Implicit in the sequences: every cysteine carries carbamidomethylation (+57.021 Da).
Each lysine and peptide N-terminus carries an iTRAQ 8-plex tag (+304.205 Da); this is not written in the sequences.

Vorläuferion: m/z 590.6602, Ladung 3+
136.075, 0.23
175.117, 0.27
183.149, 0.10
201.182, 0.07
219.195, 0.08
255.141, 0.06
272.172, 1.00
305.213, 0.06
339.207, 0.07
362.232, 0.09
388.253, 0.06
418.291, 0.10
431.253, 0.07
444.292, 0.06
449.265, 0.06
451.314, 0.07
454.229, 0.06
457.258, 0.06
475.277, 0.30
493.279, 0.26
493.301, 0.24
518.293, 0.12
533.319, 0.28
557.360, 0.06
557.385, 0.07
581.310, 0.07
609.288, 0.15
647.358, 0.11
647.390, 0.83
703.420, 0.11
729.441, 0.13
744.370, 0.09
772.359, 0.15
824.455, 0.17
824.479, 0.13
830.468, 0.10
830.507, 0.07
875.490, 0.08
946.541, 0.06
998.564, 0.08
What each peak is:
y(1) +R: 175.117
y(2) +P: 272.172
y(7): 824.455
b(2) +TS: 493.301
b(4) +PI: 703.420
y(2)-NH3: 255.141
b(2)-H2O: 475.277
internal PIQD: 454.229
Assignment: TSPIQDPLQVDPR (confidence 90%)
Calculated mass: 1768.9626 Da; Mass error: -2.2 ppm; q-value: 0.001; Protein: Nascent polypeptide-associated complex subunit alpha, muscle-specific form-like (NUP214, A0ABI7X7G9); Residues: 236-248; Precursor neutral mass: 1768.959 Da

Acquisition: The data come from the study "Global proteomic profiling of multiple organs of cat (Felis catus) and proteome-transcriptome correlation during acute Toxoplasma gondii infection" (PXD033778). The origin of the sample is Felis catus. The sample: time: 7 days post-infection. The peptides come from proteins digested with trypsin. Instrument = TripleTOF 5600.